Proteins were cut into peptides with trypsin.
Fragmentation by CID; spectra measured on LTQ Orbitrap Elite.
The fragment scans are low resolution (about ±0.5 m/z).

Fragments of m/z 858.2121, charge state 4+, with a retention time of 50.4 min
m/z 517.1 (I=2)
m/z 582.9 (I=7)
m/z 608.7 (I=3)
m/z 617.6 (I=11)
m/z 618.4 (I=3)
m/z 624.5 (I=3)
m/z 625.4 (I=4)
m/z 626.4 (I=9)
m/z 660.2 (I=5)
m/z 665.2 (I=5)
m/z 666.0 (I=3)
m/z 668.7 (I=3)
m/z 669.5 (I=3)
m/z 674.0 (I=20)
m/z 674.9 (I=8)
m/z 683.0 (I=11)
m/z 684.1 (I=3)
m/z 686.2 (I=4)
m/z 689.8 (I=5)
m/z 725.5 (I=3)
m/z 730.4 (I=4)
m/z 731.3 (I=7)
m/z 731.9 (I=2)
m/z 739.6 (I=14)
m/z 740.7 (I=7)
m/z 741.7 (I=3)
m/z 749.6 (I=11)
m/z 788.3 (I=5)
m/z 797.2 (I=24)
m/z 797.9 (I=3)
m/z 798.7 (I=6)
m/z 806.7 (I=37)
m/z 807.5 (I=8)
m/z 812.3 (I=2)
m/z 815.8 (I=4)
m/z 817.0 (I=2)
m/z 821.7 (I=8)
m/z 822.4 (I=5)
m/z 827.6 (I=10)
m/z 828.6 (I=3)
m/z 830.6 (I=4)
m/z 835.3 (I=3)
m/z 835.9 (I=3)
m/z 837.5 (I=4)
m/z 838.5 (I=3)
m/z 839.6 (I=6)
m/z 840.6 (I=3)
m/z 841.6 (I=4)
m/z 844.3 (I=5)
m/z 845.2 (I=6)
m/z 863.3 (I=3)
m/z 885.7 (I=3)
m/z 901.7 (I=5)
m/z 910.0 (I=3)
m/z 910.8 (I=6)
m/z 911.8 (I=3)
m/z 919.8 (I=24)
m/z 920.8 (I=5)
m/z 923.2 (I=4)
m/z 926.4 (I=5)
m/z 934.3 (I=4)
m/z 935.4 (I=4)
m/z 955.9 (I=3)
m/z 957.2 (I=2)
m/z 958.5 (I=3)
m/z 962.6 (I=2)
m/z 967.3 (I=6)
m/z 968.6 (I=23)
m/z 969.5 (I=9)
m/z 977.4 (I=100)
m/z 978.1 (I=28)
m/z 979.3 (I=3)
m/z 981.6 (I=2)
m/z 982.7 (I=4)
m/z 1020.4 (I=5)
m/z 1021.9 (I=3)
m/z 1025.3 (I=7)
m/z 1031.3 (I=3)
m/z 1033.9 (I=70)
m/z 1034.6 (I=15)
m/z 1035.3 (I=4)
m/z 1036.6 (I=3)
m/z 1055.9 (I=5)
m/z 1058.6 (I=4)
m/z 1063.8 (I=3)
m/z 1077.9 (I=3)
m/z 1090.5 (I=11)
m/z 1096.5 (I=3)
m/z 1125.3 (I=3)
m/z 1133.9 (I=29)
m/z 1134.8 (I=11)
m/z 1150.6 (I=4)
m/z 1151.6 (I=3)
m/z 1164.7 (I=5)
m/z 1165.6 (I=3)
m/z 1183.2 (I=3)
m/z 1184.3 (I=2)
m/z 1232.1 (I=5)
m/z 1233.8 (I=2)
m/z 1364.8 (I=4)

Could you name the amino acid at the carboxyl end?
That is lysine (K).

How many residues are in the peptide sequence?
Length: 32 residues.

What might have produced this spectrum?
* SGNDIHVNMPVSIIDIINQNTVEVPSPTGLKK, 0.99

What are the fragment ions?
626.4 → b12 2+ or y6-NH3
674.0 → b13-H2O 2+
683.0 → b13 2+
730.4 → y7
739.6 → b14 2+
749.6 → y14 2+
797.2 → b15 2+
806.7 → y15 2+
827.6 → y8
828.6 → y8 isotope
837.5 → b8
919.8 → y17 2+
977.4 → y18 2+
1033.9 → y19 2+
1133.9 → y21 2+
1164.7 → b11
1165.6 → b11 isotope

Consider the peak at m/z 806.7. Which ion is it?
The peak at m/z 806.7 is the ion y15 2+, which here means the last 15 residues (NQNTVEVPSPTGLKK), charge 2+.

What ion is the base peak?
At m/z 977.4: y18 2+, corresponding to the last 18 residues (DIINQNTVEVPSPTGLKK), charge 2+.

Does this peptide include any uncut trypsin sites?
1 left uncut: after K31.

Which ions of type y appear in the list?
y7, y8, y14, y15, y17, y18, y19 and y21.